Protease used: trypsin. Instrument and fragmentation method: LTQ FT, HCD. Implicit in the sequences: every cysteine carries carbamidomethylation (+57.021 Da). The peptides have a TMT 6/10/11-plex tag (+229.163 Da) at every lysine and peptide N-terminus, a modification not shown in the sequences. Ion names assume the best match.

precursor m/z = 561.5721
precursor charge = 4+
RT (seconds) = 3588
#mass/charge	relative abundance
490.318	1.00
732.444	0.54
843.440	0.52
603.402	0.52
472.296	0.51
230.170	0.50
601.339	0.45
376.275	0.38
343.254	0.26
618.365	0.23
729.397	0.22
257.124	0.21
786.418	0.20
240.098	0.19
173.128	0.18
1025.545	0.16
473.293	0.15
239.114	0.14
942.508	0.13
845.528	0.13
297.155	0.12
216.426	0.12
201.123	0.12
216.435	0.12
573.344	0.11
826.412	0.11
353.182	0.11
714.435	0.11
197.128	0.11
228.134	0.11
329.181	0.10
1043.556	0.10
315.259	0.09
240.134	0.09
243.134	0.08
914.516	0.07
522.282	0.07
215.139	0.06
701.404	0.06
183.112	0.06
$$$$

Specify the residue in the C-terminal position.
Lysine (K).

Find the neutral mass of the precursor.
M = (m/z − 1.00728) × 4 = 2242.259 Da.

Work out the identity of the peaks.
490.318	y2
732.444	y4
843.440	b6
603.402	y3
472.296	b2
230.170	cleaved tag
601.339	b3
376.275	y1
343.254	b1
729.397	b4
257.124	internal QQ
786.418	b5
173.128	internal VT-CO
1025.545	b8-H2O
473.293	y2-NH3
942.508	b7
845.528	y5
201.123	internal VT
573.344	a3
826.412	b6-NH3
714.435	y4-H2O
228.134	internal VQ
329.181	internal TVQ
1043.556	b8
315.259	a1
243.134	internal IE
914.516	a7
215.139	internal IE-CO
701.404	a4
183.112	internal VT-H2O

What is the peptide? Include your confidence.
LEEQGGVTVQQIEINK
Confidence: confident
Other contenders: none close

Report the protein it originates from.
Paramyosin (A0A286QYA2), residues 72 to 87.

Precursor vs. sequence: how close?
Using the theoretical m/z of 561.5716, one obtains an error of +0.8 ppm.

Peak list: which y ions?
y1, y2, y3, y4 and y5.

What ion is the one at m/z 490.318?
The ion at m/z 490.318 is y2, corresponding to the last 2 residues (NK), charge 1+.